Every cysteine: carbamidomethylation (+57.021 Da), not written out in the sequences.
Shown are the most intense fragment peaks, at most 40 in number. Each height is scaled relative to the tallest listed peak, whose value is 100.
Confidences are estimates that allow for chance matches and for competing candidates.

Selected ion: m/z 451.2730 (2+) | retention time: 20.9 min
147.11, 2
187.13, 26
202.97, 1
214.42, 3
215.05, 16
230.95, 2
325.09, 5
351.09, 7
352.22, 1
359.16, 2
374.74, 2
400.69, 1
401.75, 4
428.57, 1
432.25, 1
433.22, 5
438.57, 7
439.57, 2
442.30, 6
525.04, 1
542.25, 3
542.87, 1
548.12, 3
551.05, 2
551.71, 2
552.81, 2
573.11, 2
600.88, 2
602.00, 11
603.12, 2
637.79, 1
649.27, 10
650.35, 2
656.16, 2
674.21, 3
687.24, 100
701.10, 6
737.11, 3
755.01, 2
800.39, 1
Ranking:
#1 TINDVIVK, confident, 99%
Modified residues: none; Molecular formula: C40H72N10O13; Theoretical neutral mass: 900.5280 Da; Precursor error: +3.8 ppm; Intensity explained: 60%; Bonds covered: 2 of 7; Organism: Trichococcus patagoniensis; Neutral mass: 900.531 Da
Fragment assignments:
147.11, 2 ?
187.13, 26 a2
202.97, 1 ?
214.42, 3 ?
215.05, 16 b2
230.95, 2 ?
325.09, 5 ?
351.09, 7 ?
352.22, 1 ?
359.16, 2 ?
374.74, 2 ?
400.69, 1 ?
401.75, 4 ?
428.57, 1 ?
432.25, 1 ?
433.22, 5 ?
438.57, 7 ?
439.57, 2 ?
442.30, 6 precursor-H2O 2+
525.04, 1 ?
542.25, 3 ?
542.87, 1 ?
548.12, 3 ?
551.05, 2 ?
551.71, 2 ?
552.81, 2 ?
573.11, 2 y5
600.88, 2 ?
602.00, 11 ?
603.12, 2 ?
637.79, 1 ?
649.27, 10 ?
650.35, 2 ?
656.16, 2 ?
674.21, 3 ?
687.24, 100 y6
701.10, 6 ?
737.11, 3 b7-H2O
755.01, 2 ?
800.39, 1 ?

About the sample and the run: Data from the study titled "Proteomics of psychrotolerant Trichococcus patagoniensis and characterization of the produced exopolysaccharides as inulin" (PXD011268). Sample organism: Trichococcus patagoniensis. Experimental condition: strain: DSM 18806T; material: cells; treatment: growth at 30 °C; extract: French press lysate, in-gel tryptic digest; fraction: gel slice d. Enzyme: trypsin. Note that the data were acquired on LTQ Orbitrap with CID fragmentation. Fragment m/z values are accurate only to about 0.5.